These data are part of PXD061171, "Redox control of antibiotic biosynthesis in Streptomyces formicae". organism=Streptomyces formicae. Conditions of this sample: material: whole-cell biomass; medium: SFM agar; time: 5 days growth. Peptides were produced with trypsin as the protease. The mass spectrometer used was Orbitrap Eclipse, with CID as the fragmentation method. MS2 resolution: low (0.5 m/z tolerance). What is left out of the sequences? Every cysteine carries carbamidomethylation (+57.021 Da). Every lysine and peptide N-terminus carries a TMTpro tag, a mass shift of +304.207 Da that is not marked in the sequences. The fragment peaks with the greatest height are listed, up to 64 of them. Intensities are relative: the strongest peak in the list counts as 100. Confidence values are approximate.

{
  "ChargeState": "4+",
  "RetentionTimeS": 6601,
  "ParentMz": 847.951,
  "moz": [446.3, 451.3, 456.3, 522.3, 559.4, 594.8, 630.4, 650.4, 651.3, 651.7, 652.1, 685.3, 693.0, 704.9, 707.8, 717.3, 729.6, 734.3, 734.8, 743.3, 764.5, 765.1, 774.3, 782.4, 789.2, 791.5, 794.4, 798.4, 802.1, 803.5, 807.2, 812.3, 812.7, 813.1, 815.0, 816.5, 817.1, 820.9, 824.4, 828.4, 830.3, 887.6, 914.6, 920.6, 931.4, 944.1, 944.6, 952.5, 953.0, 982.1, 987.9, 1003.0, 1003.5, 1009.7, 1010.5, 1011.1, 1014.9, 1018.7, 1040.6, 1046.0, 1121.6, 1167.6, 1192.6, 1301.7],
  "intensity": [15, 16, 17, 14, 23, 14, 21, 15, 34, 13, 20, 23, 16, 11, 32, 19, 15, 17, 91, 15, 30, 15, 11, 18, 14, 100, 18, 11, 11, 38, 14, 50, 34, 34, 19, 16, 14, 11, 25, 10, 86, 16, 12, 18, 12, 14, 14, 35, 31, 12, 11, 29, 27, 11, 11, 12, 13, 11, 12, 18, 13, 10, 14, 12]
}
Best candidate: EVLDAGADLILLDNFTPGETAEAVALVDGR
Confidence in the match: 90%
Calculated monoisotopic mass: 3387.7734 Da
Intensity explained: 16%
Bond coverage: 10 of 29
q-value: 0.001
Taxon: Streptomyces formicae
Precursor neutral mass: 3387.775 Da
Order not fixed by the main ion series: E1-I10, D13-N14, P17-A23, V27-R30
Fragment annotation: 952.5: b(15)^2 | 1003.0: b(16)^2 | 559.4: y(5) | 630.4: y(6) | 782.4: y(8)-18 | 693.0: y(14)^2 | 446.3: y(4) | 729.6: y(7) | 817.1: y(16)^2 | 931.4: y(18)^2 | 1301.7: b(10) | 987.9: y(19)^2